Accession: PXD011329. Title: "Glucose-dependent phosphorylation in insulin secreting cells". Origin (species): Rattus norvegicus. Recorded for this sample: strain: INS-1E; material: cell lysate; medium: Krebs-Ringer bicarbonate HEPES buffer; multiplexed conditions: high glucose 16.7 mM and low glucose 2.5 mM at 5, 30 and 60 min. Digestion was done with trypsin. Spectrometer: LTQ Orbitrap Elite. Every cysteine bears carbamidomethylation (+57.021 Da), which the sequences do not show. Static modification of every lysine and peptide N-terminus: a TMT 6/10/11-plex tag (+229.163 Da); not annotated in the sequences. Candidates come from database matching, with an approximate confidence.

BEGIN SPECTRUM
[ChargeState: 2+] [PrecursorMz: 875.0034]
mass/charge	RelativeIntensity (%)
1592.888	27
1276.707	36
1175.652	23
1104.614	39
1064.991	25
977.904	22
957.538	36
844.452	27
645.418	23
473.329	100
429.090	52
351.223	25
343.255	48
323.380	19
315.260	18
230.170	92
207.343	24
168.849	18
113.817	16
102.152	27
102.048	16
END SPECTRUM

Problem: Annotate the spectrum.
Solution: {"y(2) +PK": 473.329, "y(4) +AT": 645.418, "b(1) +L": 343.255, "b(5)": 844.452, "b(6) +L": 957.538, "b(7) +F": 1104.614, "b(8) +A": 1175.652, "b(9) +T": 1276.707, "a(1)": 315.260}

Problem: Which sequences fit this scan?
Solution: LEGWELFATPK (0.99)